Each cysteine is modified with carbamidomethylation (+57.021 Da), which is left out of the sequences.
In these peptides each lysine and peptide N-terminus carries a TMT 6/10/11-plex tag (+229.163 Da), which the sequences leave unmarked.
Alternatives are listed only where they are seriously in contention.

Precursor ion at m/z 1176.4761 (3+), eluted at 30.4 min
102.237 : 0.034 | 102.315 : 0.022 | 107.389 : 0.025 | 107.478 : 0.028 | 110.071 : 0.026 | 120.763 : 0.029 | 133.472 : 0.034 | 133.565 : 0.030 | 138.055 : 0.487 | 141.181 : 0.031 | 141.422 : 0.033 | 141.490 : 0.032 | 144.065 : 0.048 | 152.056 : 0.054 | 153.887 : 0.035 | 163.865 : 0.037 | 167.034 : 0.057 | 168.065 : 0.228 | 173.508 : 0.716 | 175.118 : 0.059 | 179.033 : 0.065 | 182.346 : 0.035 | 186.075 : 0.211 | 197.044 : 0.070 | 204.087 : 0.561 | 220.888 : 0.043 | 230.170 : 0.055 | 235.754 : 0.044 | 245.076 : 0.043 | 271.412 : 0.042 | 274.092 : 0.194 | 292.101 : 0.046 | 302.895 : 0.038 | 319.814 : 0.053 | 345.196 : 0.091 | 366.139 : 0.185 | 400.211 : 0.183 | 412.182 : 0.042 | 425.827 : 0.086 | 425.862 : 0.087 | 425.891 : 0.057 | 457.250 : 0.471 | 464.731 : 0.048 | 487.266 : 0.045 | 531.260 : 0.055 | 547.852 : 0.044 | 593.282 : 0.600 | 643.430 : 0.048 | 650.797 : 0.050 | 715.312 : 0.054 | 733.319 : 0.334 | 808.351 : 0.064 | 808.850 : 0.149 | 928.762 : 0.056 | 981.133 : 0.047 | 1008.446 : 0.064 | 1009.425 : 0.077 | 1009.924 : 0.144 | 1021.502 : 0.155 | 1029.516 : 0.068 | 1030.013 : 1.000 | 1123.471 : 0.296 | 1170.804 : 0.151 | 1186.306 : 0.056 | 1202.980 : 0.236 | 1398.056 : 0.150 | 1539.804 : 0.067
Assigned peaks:
593.282	y11^2
457.250	y5
733.319	b5
1123.471	b9
1202.980	y22^2
400.211	y8^2
1170.804	p-17^3
1398.056	y26^2
1009.924	y19^2 13C
345.196	b1
1009.425	y19^2
808.351	y15^2
1008.446	b8
175.118	y1
230.170	tag ion
531.260	b3
715.312	y13^2
650.797	y12^2
464.731	y9^2
Peptide: DGESDGFADEEESGEEGEEDQEEGREPGAGR
Certainty: 90%
Competing matches: nothing close
PTMs: only the fixed ones; Formula: C136[13C]4H208N39[15N]O67; Monoisotopic mass: 3526.4203 Da; Species: Homo sapiens

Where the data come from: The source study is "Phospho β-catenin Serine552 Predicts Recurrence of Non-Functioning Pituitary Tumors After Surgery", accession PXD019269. The sample derives from Homo sapiens. Sample conditions: material: pituitary tumour tissue; clinical group: non-functioning pituitary tumour; extract: TiO2 phosphopeptide enrichment; tmt channels: non-invasive/non-recurrent (126), invasive (127, 129), recurrent (130); fraction: bRPLC fraction 2. The digestion used trypsin. Tandem mass spectra were obtained on LTQ Orbitrap by means of HCD fragmentation.